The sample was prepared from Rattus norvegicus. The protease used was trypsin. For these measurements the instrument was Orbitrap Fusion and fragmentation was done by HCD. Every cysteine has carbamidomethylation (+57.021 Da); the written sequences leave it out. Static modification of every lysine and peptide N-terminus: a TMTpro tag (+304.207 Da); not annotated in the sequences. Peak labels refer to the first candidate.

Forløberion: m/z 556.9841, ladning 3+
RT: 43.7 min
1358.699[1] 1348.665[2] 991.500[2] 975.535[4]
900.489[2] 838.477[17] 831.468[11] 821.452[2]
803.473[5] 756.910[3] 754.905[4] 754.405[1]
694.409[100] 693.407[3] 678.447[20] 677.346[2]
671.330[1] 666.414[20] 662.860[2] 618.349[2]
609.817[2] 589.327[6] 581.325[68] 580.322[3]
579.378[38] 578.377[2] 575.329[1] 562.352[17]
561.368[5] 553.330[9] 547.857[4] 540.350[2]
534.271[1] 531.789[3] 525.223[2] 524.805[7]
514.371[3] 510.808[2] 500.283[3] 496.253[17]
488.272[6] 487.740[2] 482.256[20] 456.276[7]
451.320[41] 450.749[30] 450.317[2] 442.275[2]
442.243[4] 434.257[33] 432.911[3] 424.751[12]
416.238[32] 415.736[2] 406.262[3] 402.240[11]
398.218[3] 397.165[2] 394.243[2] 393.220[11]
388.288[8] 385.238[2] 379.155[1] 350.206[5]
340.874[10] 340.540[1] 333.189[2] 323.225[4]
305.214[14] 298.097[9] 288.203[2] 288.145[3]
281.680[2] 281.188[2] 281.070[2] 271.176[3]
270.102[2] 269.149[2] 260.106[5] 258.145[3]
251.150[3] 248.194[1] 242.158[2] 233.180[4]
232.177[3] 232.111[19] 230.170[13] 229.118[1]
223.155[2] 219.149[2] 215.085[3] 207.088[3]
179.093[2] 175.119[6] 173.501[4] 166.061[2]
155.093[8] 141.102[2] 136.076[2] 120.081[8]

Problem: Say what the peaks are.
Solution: {"694.409": "b3+", "581.325": "b2+", "451.320": "y1+", "579.378": "y2+", "434.257": "b1+", "416.238": "b4++", "666.414": "a3+", "678.447": "y3+", "232.111": "internal CV-CO", "562.352": "y2-NH3+", "838.477": "y4+", "496.253": "b5++", "305.214": "whole tag", "831.468": "b4+", "553.330": "a2+", "298.097": "internal HC", "120.081": "imm F", "488.272": "y5++", "561.368": "y2-H2O+", "803.473": "a4+", "260.106": "internal CV", "975.535": "y5+", "406.262": "a1+", "251.150": "internal LH", "398.218": "internal FLH", "397.165": "internal HCV", "270.102": "internal HC-CO", "991.500": "b5+", "223.155": "internal LH-CO", "525.223": "internal HCVQ", "281.680": "y2-NH3++", "609.817": "b7++", "618.349": "y7++", "821.452": "y4-NH3+"}

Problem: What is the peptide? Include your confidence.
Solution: EFLHCVQK (0.99)

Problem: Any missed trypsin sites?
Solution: Missed cleavages: none.

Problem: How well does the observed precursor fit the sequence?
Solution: Against the calculated m/z of 556.9844, the error is -0.6 ppm.